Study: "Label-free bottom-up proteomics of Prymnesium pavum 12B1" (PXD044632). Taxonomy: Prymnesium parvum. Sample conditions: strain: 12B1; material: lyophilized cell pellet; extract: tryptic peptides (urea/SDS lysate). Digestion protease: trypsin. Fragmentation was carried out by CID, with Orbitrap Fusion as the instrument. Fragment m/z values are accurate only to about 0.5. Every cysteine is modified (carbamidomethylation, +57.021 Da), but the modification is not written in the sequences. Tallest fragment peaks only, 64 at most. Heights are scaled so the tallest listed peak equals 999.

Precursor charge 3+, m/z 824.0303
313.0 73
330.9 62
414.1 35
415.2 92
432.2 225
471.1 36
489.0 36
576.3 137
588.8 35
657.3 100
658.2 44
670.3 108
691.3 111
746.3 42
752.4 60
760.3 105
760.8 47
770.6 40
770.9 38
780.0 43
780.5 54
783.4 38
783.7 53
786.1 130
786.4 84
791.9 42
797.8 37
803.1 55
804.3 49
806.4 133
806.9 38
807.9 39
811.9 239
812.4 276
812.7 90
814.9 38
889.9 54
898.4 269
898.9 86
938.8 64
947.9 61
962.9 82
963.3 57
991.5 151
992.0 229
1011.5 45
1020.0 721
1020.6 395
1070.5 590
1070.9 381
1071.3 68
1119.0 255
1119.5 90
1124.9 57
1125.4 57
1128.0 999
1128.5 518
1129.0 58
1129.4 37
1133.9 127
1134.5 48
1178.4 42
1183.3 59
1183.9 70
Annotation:
| m/z | ion |
|---|---|
| 576.3 | y5+ |
| 691.3 | y6+ |
| 588.8 | y10++ |
| 670.3 | y11++ |
| 770.6 | y13++ |
| 898.4 | y15++ |
| 962.9 | y16++ |
| 991.5 | y17++ |
| 1020.0 | y18++ |
| 1070.5 | y19++ |
| 1128.0 | y20++ |
| 432.2 | b4+ |
| 947.9 | b17++ |
| 1133.9 | b20++ |
| 1119.0 | y20-H2O++ |
| 313.0 | b3-H2O+ |
| 414.1 | b4-H2O+ |
| 415.2 | b4-NH3+ |
| 471.1 | b5-H2O+ |
| 657.3 | b7-H2O+ |
| 786.1 | y21+++ or b8-NH3+ |
Shortlist:
#1 NTDTGGEQQAEYEEVKDEKDGK: confident
Modifications: none
Monoisotopic mass: 2469.0779 Da
Bonds covered: 12 of 21
Source protein: Uncharacterized protein (AB1Y20_008912, A0AB34K312)
Position in protein: 639-660
Organism: Prymnesium parvum
Observed mass: 2469.069 Da